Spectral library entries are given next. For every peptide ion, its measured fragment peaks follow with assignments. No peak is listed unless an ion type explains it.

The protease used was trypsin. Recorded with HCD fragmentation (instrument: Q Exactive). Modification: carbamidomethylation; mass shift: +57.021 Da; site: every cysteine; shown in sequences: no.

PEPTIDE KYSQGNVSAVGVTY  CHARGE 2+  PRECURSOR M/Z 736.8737
101.072 3 imm(Q)
129.102 33 int(VG-CO)
136.076 18 imm(Y)
157.097 10 int(VG)
172.072 4 int(GN)
173.129 5 int(VT-CO)
182.081 52 y1
183.114 2 int(VT-H2O)
201.124 14 int(VT)
216.099 2 int(SQ)
240.135 5 int(VSA-H2O)
256.165 3 int(VGV)
258.145 28 int(VSA)
265.118 14 y2-H2O
271.142 2 int(GNV)
283.129 100 y2
292.165 3 b2
315.167 4 int(SAVG)
327.203 2 int(AVGV)
357.214 5 int(VSAV)
364.188 3 y3-H2O
379.201 2 b3
387.165 2 int(SQGN)
421.208 8 y4-H2O
423.707 3 b8-H2O^2
459.230 8 b9-H2O^2
459.725 3 b9-NH3^2
468.229 3 b9^2
507.256 3 b4
537.276 4 b11-H2O^2
538.278 5 y5
546.276 6 b11^2
564.276 3 b5
646.344 2 b13^2
661.298 5 b6-NH3
678.327 9 b6
749.394 4 a7
760.357 2 b7-NH3
777.395 12 b7
846.403 5 b8-H2O
864.424 11 b8
907.465 3 a9
917.444 7 b9-H2O
918.434 8 b9-NH3
935.461 39 b9
1006.531 6 a10
1016.516 6 b10-H2O
1017.499 6 b10-NH3
1034.531 23 b10
1063.548 3 a11
1073.532 7 b11-H2O
1074.530 9 b11-NH3
1091.546 59 b11
1163.590 3 y12-H2O
1172.607 3 b12-H2O
1173.601 4 b12-NH3
1190.607 21 b12
1273.650 3 b13-H2O
P(correct): 99%

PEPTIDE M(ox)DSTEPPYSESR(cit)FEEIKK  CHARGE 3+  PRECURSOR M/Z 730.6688
102.055 21 imm(E)
120.081 11 imm(F)
129.103 66 y1-H2O
130.086 12 y1-NH3
136.076 26 imm(Y)
147.113 25 y1
171.076 12 int(ST-H2O)
189.089 6 int(ST)
199.071 51 b2-CH4SO
227.102 7 int(EP)
231.098 6 int(TE)
233.129 17 int(PY-CO)
235.074 7 a2
242.186 7 int(IK)
245.059 17 b2-H2O
261.125 10 int(PY)
263.070 100 b2
275.209 35 y2
286.104 13 b3-CH4SO
328.153 6 int(TEP)
350.103 23 b3
358.175 17 int(PPY)
388.292 15 y3
406.161 10 int(FEE)
433.141 21 b4-H2O
445.207 11 int(PPYS)
499.320 6 y4-H2O
510.773 8 y8-NH3^2
516.197 12 b5-CH4SO
517.333 11 y4
562.181 19 b5-H2O
574.253 11 int(PPYSE)
580.192 24 b5
613.248 9 b6-CH4SO
646.379 13 y5
677.246 17 b6
748.867 10 y12-NH3^2
749.369 13 y12-NH3^2 13C
793.444 48 y6
797.393 63 y13-NH3^2
805.908 85 y13^2
933.512 6 y7-NH3
1253.637 8 y10
P(correct): 90%